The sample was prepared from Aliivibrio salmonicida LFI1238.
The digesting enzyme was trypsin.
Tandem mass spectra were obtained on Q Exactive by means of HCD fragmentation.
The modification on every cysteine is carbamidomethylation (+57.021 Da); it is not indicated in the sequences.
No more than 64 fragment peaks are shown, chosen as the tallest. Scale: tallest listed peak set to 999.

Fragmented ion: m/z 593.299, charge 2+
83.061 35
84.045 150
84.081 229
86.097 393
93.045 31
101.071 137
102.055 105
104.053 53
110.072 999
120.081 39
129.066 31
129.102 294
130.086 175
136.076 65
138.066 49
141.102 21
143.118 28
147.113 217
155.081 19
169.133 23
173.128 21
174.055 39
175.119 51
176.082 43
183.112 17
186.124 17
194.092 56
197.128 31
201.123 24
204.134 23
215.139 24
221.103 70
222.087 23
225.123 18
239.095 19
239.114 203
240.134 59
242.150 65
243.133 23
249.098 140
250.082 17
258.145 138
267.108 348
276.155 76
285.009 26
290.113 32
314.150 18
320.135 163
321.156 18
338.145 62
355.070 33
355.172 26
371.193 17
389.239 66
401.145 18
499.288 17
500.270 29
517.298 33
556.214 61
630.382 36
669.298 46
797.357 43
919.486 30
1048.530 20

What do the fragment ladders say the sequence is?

Neutral precursor mass: 1184.583 Da, from m/z 593.299 at charge 2+.

y series, C-terminal end first, starting from the mass of water plus a proton (19.018):
y1 147.113: +128.095 = K
y2 276.155: +129.042 = E
y3 389.239: +113.084 = L/I
y4 517.298: +128.059 = Q
y5 630.382: +113.084 = L/I
y ion 919.486: +289.104 = a stretch that the mass alone does not identify
y ion 1048.530: +129.044 = E
From the final y ion to the whole peptide (MH+): 137.06 = H

b series read N-terminus first; origin at a proton (1.007):
b2 267.108: +266.101 = a gap that fits E + H (order open)
b3 338.145: +71.037 = A
b ion 556.214: +218.069 = a gap that fits A + M(+15.99), or M + S (order open)
b ion 669.298: +113.084 = L/I
b ion 797.357: +128.059 = Q
Gap between the last b ion and the whole peptide (MH+, less water): 370.22 = a stretch that the mass alone does not identify

Partial sequence: HEA<218.069>LQLEK. Each L may be isoleucine.

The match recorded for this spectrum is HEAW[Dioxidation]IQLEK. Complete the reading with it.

Gap 218.069 -> W[Dioxidation] (218.069)
Whole peptide: calculated 1184.583 Da, measured 1184.583.

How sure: 90%
Peak identities:
| m/z | ion |
|---|---|
| 147.113 | y1 |
| 276.155 | y2 |
| 389.239 | y3 |
| 517.298 | y4 |
| 630.382 | y5 |
| 919.486 | y7 |
| 1048.530 | y8 |
| 267.108 | b2 |
| 338.145 | b3 |
| 556.214 | b4 |
| 669.298 | b5 |
| 797.357 | b6 |
| 129.102 | y1-H2O |
| 130.086 | y1-NH3 |
| 258.145 | y2-H2O |
| 499.288 | y4-H2O |
| 500.270 | y4-NH3 |
| 249.098 | b2-H2O |
| 320.135 | b3-H2O |
| 239.114 | a2 |
| 215.139 | int. LE-CO |
| 225.123 | int. LE-H2O |
| 242.150 | int. IQ |
| 243.133 | int. LE |
| 290.113 | int. AW[Dioxidation] |
| 371.193 | int. QLE |
| 84.045 | immonium E-H2O |
| 84.081 | immonium K-NH3 |
| 86.097 | immonium L/I |
| 101.071 | immonium Q |
| 102.055 | immonium E |
| 110.072 | immonium H |